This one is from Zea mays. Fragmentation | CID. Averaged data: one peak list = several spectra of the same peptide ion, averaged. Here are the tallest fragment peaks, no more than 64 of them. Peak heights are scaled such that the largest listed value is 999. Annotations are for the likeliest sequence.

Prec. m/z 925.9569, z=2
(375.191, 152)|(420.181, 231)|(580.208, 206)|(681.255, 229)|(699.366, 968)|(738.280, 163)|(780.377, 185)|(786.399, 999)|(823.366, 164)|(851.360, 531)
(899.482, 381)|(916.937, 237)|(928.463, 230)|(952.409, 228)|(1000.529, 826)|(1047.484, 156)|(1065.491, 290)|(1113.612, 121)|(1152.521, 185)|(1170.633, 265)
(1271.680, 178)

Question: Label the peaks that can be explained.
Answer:
375.191 → y3 +AER
699.366 → y6 +PVQ
786.399 → y7 +S
899.482 → y8 +L
1000.529 → y9 +T
1113.612 → y10 +I
1170.633 → y11 +G
1271.680 → y12 +T
780.377 → y14++ +QC(+57.02)
420.181 → b4
580.208 → b5 +C(+57.02)
681.255 → b6 +T
738.280 → b7 +G
851.360 → b8 +I
952.409 → b9 +T
1065.491 → b10 +L
1152.521 → b11 +S
1047.484 → b10-H2O
823.366 → a8
916.937 → parent-H2O++

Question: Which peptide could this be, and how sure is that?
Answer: YGAQC(+57.02)TGITLSPVQAER
Confidence: high

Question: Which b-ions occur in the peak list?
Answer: b4, b5, b6, b7, b8, b9, b10 and b11.